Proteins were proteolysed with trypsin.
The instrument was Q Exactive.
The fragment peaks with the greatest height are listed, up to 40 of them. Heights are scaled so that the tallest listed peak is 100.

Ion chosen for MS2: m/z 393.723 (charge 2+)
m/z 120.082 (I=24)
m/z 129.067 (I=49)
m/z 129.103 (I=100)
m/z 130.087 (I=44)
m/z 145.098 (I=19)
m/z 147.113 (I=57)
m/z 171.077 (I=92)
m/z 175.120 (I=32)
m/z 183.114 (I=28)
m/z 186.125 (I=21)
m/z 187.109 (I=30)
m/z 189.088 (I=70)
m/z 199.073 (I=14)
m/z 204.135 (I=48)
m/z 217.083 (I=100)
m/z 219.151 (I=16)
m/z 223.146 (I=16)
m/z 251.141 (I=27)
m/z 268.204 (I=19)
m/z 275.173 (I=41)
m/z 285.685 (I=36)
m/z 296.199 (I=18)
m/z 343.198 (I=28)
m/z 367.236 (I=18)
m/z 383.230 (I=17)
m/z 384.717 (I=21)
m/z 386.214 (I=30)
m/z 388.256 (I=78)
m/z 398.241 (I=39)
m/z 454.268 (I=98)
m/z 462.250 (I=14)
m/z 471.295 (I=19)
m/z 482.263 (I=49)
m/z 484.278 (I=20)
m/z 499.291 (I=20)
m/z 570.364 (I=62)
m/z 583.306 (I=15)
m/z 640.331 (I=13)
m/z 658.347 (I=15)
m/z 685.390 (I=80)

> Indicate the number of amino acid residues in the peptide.
Number of residues: 7.

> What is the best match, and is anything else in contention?
ESVPVQK
Reliability: 0.95
Could also be: none found

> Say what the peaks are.
147.11: y1, 275.17: y2, 471.30: y4, 570.36: y5, 285.69: y5²⁺, 217.08: b2, 640.33: b6, 129.10: y1-H2O, 130.09: y1-NH3, 454.27: y4-NH3, 199.07: b2-H2O, 189.09: a2, 384.72: p-H2O²⁺, 296.20: internal-VPV, 383.23: internal-SVPV